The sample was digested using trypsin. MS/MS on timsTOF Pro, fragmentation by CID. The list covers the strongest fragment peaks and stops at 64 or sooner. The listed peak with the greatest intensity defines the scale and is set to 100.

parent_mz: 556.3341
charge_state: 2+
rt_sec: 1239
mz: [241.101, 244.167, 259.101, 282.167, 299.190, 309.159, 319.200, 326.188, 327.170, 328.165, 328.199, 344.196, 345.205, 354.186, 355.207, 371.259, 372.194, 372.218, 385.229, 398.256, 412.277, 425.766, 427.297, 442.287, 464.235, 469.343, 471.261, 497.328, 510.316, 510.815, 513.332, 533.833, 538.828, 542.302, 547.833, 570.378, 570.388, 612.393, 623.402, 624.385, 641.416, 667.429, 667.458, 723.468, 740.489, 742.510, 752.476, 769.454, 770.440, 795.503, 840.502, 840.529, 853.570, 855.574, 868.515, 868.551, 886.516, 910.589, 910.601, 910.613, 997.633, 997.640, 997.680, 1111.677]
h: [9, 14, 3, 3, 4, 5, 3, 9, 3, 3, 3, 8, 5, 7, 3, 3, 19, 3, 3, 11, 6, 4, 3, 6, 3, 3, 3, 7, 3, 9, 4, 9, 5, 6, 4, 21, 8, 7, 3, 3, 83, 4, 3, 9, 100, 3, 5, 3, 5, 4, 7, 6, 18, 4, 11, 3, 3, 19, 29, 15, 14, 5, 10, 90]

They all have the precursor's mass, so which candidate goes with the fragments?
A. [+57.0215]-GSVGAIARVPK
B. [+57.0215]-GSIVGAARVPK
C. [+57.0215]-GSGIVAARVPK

Answer: C
b and y ions matched to peaks: 6 for A, 8 for B and 12 for C.

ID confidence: probable, 85%
Labelled peaks: 244.167 -> y2 | 259.101 -> b3 | 344.196 -> a4 | 354.186 -> b4-H2O | 372.194 -> b4 | 385.229 -> b8^2+ | 398.256 -> int VAAR | 427.297 -> y8^2+ | 471.261 -> b5 | 542.302 -> b6 | 547.833 -> p-NH3^2+ | 570.378 -> y5 | 624.385 -> y6-NH3 | 641.416 -> y6 | 723.468 -> y7-NH3 | 740.489 -> y7 | 769.454 -> b8 | 853.570 -> y8 | 868.515 -> b9 | 910.589 -> y9 | 997.633 -> y10 | 1111.677 -> p